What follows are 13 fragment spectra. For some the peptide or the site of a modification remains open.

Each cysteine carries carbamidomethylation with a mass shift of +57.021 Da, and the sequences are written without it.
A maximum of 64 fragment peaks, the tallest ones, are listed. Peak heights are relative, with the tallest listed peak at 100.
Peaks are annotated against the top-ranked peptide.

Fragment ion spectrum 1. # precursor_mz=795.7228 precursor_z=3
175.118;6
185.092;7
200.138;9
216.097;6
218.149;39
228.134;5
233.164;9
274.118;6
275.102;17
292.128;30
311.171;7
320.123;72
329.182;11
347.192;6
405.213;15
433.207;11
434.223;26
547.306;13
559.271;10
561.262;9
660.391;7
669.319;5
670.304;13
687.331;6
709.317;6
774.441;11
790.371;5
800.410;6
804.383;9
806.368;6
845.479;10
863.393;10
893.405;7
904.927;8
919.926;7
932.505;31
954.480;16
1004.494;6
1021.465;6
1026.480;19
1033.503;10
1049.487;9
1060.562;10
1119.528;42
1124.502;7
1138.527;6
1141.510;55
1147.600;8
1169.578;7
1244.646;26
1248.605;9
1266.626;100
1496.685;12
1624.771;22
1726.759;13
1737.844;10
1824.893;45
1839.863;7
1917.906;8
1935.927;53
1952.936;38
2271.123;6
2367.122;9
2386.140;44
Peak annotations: none
Peptide candidates: unknown
Measured neutral mass: 2384.147 Da

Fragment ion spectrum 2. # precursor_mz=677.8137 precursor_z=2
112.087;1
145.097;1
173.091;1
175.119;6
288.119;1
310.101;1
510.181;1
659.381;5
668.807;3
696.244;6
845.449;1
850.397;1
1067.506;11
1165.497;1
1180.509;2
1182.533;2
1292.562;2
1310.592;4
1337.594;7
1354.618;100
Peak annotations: 175.119 = y1 | 659.381 = y6 | 845.449 = y8 | 1067.506 = y10 | 1182.533 = y11 | 173.091 = b2 | 288.119 = b3 | 510.181 = b5 | 696.244 = b7 | 1180.509 = b12 | 1165.497 = y11-NH3 | 145.097 = a2 | 668.807 = p-H2O 2+ | 1354.618 = p | 112.087 = imm R-NH3
Peptide candidates:
1. ATDAEADVASLNR, carrying a sodium ion in place of a proton (+21.982 Da) at an undetermined site (0.40)
Measured neutral mass: 1353.613 Da

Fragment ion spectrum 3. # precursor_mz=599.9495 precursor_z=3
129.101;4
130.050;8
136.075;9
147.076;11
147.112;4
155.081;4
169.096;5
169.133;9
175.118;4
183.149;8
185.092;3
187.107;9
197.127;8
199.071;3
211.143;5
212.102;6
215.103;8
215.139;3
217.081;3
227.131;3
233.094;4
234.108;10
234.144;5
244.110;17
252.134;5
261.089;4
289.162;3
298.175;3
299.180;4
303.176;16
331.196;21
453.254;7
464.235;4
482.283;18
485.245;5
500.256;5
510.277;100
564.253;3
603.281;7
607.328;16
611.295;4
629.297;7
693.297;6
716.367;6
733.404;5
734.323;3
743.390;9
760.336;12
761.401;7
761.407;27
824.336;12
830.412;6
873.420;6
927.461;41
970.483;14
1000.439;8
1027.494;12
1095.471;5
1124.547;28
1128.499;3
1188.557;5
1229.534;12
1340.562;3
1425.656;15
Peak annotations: 147.112 = y1 | 234.144 = y2 | 331.196 = y3 | 1000.439 = y9 | 1128.499 = y10 | 1229.534 = y11 | 1425.656 = y13 | 215.103 = b2 | 129.101 = y1-H2O | 187.107 = a2
Peptide candidates:
1. VDGTPVTQGMETTQPSK + a sodium ion in place of a proton (+21.982 Da) (site open) (0.40)
Measured neutral mass: 1796.827 Da

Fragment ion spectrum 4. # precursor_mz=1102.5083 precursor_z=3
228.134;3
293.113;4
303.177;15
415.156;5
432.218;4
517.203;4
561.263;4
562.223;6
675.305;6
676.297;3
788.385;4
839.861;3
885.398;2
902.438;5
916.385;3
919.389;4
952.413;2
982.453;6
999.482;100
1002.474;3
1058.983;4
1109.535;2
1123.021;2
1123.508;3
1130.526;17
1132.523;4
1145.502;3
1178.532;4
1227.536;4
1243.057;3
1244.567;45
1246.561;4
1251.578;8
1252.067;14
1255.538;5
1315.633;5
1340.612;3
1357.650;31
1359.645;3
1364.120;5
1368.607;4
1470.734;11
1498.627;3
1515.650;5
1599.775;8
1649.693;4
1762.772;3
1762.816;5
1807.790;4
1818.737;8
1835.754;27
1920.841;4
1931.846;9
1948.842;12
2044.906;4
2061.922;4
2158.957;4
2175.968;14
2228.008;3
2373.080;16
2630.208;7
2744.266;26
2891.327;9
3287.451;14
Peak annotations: none
Peptide candidates: none found
Measured neutral mass: 3304.503 Da

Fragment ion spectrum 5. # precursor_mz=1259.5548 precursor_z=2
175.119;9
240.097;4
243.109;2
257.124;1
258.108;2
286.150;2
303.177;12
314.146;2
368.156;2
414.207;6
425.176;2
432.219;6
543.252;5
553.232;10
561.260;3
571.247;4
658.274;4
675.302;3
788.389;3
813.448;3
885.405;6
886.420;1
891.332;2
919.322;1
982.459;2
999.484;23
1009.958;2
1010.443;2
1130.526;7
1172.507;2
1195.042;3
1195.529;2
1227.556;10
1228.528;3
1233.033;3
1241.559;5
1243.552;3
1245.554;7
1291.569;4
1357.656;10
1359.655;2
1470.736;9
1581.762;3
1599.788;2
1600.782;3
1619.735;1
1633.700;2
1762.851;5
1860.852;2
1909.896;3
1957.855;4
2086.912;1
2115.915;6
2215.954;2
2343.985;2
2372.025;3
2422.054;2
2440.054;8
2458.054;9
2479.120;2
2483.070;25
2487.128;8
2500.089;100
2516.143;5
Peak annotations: none
Peptide candidates: unknown
Measured neutral mass: 2517.095 Da

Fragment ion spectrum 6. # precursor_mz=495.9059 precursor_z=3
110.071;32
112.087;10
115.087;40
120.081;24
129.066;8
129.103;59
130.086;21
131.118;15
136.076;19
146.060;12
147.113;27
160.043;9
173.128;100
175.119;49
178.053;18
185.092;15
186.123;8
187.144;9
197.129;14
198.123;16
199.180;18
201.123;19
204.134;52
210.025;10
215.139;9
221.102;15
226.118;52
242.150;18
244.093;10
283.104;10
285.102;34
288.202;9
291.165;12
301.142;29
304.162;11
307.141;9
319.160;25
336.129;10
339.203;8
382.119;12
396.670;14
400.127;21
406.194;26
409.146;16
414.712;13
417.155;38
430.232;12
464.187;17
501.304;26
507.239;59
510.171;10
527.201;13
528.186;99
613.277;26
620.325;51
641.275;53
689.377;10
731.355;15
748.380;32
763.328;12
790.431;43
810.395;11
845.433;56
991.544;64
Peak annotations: 147.113 = y1 | 204.134 = y2 | 319.160 = y3 | 406.194 = y4 | 507.239 = y5 | 620.325 = y6 | 748.380 = y7 | 845.433 = y8 | 285.102 = b2 | 400.127 = b3 | 528.186 = b4 | 641.275 = b5 | 129.103 = y1-H2O | 130.086 = y1-NH3 | 186.123 = y2-H2O | 731.355 = y7-NH3 | 414.712 = y8-NH3 2+ | 221.102 = b2-CH4SO | 336.129 = b3-CH4SO | 382.119 = b3-H2O | 464.187 = b4-CH4SO | 510.171 = b4-H2O | 613.277 = a5 | 339.203 = internal QIP | 430.232 = internal QITS | 110.071 = imm H
Peptide candidates:
1. M[Oxidation]HN[Deamidated]QIPQITSDGK (0.98)
Elemental formula: C61H100N18O23S | Precursor mass error: +2.0 ppm | Measured neutral mass: 1484.696 Da

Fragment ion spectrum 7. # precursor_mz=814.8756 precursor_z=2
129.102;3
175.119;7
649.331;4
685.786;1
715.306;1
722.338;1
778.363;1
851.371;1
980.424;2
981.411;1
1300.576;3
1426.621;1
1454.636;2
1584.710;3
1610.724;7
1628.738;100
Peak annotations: 175.119 = y1 | 649.331 = y5 | 778.363 = y6 | 1300.576 = y10 | 715.306 = y11 2+ | 722.338 = b6 | 851.371 = b7 | 980.424 = b8 | 1454.636 = b12 | 1628.738 = p
Peptide candidates:
1. KAEELEEEPFTER with a sodium ion in place of a proton (+21.982 Da) (unlocalised) (0.90)
Measured neutral mass: 1627.737 Da

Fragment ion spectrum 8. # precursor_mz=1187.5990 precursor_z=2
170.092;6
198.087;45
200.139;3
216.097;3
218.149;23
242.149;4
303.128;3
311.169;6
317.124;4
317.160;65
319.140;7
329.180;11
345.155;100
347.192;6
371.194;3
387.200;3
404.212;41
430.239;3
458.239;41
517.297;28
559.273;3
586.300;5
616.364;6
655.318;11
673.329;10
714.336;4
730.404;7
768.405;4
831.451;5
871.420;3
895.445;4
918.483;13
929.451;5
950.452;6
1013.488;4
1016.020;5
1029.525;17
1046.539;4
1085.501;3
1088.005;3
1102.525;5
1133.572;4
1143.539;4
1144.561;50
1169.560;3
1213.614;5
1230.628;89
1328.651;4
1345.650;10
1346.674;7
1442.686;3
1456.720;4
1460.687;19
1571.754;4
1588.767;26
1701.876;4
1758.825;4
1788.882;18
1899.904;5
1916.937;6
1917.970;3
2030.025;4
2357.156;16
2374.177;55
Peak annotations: 218.149 = y2 | 347.192 = y3 | 404.212 = y4 | 517.297 = y5 | 616.364 = y6 | 730.404 = y7 | 831.451 = y8 | 918.483 = y9 | 1046.539 = y10 | 1133.572 = y11 | 1230.628 = y12 | 1345.650 = y13 | 1460.687 = y14 | 1588.767 = y15 | 1701.876 = y16 | 1788.882 = y17 | 1916.937 = y18 | 2030.025 = y19 | 198.087 = b2 | 345.155 = b3 | 458.239 = b4 | 586.300 = b5 | 673.329 = b6 | 1029.525 = b9 | 1144.561 = b10 | 1328.651 = b12 | 1456.720 = b13 | 1758.825 = b16 | 929.451 = b17 2+ | 200.139 = y2-H2O | 329.180 = y3-H2O | 1213.614 = y12-NH3 | 1442.686 = y14-H2O | 1571.754 = y15-NH3 | 1899.904 = y18-NH3 | 950.452 = y18-NH3 2+ | 655.318 = b6-H2O | 768.405 = b7-H2O | 871.420 = b16-NH3 2+ | 170.092 = a2 | 317.160 = a3 | 2374.177 = p | 216.097 = internal QS | 242.149 = internal IQ | 303.128 = internal SQS | 371.194 = internal LGEA
Peptide candidates:
1. [Delta:H(2)C(2)]-NGFIQSLKDDPSQSTNVLGEAK (0.90)
Precursor mass error: +0.9 ppm | Measured neutral mass: 2373.183 Da

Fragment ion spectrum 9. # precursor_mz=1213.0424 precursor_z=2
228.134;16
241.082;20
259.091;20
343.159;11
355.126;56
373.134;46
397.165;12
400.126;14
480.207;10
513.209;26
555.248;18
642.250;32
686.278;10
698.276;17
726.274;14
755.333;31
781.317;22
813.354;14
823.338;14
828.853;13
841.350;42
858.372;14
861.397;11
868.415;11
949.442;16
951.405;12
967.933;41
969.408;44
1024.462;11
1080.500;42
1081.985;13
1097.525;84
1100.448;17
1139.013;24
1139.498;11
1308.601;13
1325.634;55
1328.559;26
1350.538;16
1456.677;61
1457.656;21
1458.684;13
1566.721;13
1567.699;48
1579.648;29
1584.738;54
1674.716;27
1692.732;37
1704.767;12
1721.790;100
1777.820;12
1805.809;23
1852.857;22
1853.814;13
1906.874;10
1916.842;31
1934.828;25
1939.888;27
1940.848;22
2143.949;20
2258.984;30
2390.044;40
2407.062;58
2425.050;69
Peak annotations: 642.250 = y5 | 755.333 = y6 | 868.415 = y7 | 1097.525 = y9 | 1325.634 = y11 | 1456.677 = y12 | 1584.738 = y13 | 1721.790 = y14 | 861.397 = y14 2+ | 259.091 = b2 | 373.134 = b3 | 841.350 = b7 | 969.408 = b8 | 1100.448 = b9 | 1328.559 = b11 | 967.933 = b16 2+ | 1024.462 = b17 2+ | 1080.500 = y9-NH3 | 1308.601 = y11-NH3 | 1566.721 = y13-H2O | 1567.699 = y13-NH3 | 1704.767 = y14-NH3 | 241.082 = b2-H2O | 355.126 = b3-H2O | 686.278 = b6-H2O | 823.338 = b7-H2O | 951.405 = b8-H2O | 1916.842 = b16-H2O | 2143.949 = b18-H2O | 2258.984 = b19-NH3 | 813.354 = a7 | 228.134 = internal NL | 397.165 = internal MHQ
Peptide candidates:
1. EENLSMHQMLDQTLLELNNM, carrying a sodium ion in place of a proton (+21.982 Da) at an undetermined site (0.90)
Measured neutral mass: 2424.070 Da

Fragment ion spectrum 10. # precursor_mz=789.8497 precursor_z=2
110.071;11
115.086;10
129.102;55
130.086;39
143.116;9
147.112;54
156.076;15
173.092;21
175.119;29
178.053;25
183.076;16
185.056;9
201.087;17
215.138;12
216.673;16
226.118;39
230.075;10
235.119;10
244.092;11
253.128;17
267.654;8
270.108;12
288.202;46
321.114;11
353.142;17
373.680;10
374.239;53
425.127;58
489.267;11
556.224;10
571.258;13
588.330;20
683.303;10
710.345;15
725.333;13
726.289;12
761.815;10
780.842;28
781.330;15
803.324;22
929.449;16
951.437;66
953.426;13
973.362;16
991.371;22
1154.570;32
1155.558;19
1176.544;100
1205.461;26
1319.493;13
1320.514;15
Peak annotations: 147.112 = y1 | 374.239 = y4 | 489.267 = y5 | 588.330 = y6 | 725.333 = y7 | 951.437 = y9 | 1176.544 = y11 | 201.087 = b2 | 991.371 = b9 | 1205.461 = b11 | 1319.493 = b13 | 129.102 = y1-H2O | 130.086 = y1-NH3 | 183.076 = b2-H2O | 270.108 = b3-H2O | 973.362 = b9-H2O | 173.092 = a2 | 780.842 = p-H2O 2+ | 781.330 = p-NH3 2+ | 226.118 = internal PQ | 230.075 = internal DGG
Peptide candidates:
1. EASDPQPEDVDGGLK with a sodium ion in place of a proton (+21.982 Da); the site is not settled (0.90)
Measured neutral mass: 1577.685 Da

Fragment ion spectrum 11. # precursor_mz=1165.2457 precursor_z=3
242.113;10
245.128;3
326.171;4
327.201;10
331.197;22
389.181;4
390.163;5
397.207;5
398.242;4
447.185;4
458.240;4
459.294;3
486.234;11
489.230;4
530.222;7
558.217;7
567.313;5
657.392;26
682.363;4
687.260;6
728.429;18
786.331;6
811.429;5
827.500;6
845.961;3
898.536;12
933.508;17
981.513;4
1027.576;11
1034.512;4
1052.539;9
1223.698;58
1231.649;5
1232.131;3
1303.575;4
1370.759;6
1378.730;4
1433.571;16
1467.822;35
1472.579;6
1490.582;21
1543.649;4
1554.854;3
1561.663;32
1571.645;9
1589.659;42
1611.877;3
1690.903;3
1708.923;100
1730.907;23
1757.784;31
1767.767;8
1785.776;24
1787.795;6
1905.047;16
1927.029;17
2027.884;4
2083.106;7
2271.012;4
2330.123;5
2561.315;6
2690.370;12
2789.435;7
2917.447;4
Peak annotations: 331.197 = y3 | 459.294 = y4 | 657.392 = y6 | 728.429 = y7 | 827.500 = y8 | 898.536 = y9 | 1027.576 = y10 | 1223.698 = y12 | 1370.759 = y13 | 1467.822 = y14 | 1554.854 = y15 | 1611.877 = y16 | 1708.923 = y17 | 1905.047 = y19 | 2561.315 = y25 | 2690.370 = y26 | 2789.435 = y27 | 1433.571 = b12 | 1490.582 = b13 | 1589.659 = b14 | 1785.776 = b16 | 2271.012 = b21 | 1690.903 = y17-H2O | 845.961 = y17-H2O 2+ | 558.217 = b5-H2O | 687.260 = b6-H2O | 786.331 = b7-H2O | 1472.579 = b13-H2O | 1571.645 = b14-H2O | 1767.767 = b16-H2O | 1561.663 = a14 | 1757.784 = a16 | 242.113 = internal PGS | 245.128 = internal PF | 326.171 = internal PVE | 327.201 = internal PTK | 389.181 = internal GSPF | 390.163 = internal PYE | 397.207 = internal PVEA | 398.242 = internal APTK | 447.185 = internal EGPY | 486.234 = internal PGSPF | 489.230 = internal PYEV | 567.313 = internal PVEAVA
Peptide candidates:
1. EEGPYEVEVTYDGVPVPGSPFPVEAVAPTKPSK + a sodium ion in place of a proton (+21.982 Da) (site open) (0.90)
Measured neutral mass: 3492.715 Da

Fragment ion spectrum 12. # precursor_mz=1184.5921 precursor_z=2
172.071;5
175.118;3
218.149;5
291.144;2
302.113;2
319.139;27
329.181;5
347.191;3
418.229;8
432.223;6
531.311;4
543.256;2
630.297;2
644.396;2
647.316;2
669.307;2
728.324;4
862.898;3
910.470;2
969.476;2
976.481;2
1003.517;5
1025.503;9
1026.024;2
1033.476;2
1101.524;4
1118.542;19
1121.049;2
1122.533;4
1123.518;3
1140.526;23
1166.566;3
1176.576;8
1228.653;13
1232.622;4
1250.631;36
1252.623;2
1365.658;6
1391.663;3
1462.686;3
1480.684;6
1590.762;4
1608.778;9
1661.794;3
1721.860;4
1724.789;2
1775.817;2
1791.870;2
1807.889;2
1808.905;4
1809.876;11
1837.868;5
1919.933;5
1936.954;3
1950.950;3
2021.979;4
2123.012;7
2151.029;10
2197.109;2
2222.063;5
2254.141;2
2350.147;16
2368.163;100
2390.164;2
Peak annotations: 218.149 = y2 | 347.191 = y3 | 418.229 = y4 | 531.311 = y5 | 644.396 = y6 | 1228.653 = y12 | 1365.658 = y13 | 1480.684 = y14 | 1608.778 = y15 | 1721.860 = y16 | 1808.905 = y17 | 1936.954 = y18 | 2197.109 = y20 | 2254.141 = y21 | 172.071 = b2 | 319.139 = b3 | 432.223 = b4 | 647.316 = b6 | 1003.517 = b9 | 1140.526 = b10 | 1724.789 = b16 | 862.898 = b16 2+ | 1837.868 = b17 | 1950.950 = b18 | 2021.979 = b19 | 2151.029 = b20 | 2222.063 = b21 | 329.181 = y3-H2O | 1462.686 = y14-H2O | 1590.762 = y15-H2O | 1791.870 = y17-NH3 | 1919.933 = y18-NH3 | 302.113 = b3-NH3 | 543.256 = b5-NH3 | 291.144 = a3 | 1809.876 = a17 | 2368.163 = p
Peptide candidates:
1. NGFIQSLKDDPSQSANLLAEAK + a sodium ion in place of a proton (+21.982 Da) (site open) (0.90)
Measured neutral mass: 2367.170 Da

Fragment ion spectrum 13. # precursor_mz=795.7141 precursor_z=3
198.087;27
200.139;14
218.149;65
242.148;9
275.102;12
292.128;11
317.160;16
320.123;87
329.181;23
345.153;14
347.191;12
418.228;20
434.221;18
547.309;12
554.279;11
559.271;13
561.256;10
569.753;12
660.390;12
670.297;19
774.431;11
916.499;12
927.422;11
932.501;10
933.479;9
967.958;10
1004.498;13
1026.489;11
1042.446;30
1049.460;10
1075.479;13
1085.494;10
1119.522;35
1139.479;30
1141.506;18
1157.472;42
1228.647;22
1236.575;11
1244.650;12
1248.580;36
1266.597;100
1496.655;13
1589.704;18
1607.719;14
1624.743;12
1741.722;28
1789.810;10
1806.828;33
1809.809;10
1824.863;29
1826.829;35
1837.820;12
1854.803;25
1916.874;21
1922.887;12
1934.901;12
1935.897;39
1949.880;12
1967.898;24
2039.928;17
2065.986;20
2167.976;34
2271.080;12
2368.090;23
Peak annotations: none
Peptide candidates: none found
Measured neutral mass: 2384.120 Da

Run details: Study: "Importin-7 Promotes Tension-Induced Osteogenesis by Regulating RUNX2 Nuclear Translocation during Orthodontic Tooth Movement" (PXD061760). The sample material stems from Rattus norvegicus. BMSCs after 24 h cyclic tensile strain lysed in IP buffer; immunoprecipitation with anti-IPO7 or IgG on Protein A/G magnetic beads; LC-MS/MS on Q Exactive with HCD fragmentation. Proteolytic enzyme: trypsin. MS instrument: Q Exactive. Charge deconvolution was applied to those fragments whose charge was readable.